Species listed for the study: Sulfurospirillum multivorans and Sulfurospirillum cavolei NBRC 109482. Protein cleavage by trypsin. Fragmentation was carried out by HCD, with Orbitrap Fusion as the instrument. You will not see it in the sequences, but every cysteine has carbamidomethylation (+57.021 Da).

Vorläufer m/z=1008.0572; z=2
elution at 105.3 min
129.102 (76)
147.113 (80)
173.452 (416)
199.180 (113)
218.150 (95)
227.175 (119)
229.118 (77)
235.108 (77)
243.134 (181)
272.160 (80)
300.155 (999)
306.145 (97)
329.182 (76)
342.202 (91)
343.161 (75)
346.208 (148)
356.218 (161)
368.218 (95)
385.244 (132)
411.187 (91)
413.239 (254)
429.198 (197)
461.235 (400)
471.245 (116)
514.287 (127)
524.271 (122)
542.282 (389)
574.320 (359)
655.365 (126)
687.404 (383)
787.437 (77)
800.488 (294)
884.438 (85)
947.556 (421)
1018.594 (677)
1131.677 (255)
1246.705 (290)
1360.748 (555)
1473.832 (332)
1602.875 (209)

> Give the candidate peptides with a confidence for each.
ADLLELNDIAFLLLDQAK (0.99)

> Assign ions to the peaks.
129.102  y(1)-18
147.113  y(1)
199.180  internal LL-28
218.150  y(2)
227.175  internal LL
229.118  internal DL
243.134  internal LE
272.160  a(3)
300.155  b(3)
329.182  y(3)-17
342.202  internal DLL
343.161  internal LND
346.208  y(3)
356.218  internal LLE
385.244  a(4)
413.239  b(4)
461.235  y(4)
471.245  internal DLLE
514.287  a(5)
524.271  b(5)-18
542.282  b(5)
574.320  y(5)
655.365  b(6)
687.404  y(6)
800.488  y(7)
884.438  b(8)
947.556  y(8)
1018.594  y(9)
1131.677  y(10)
1246.705  y(11)
1360.748  y(12)
1473.832  y(13)
1602.875  y(14)

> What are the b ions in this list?
b3, b4, b5, b6 and b8.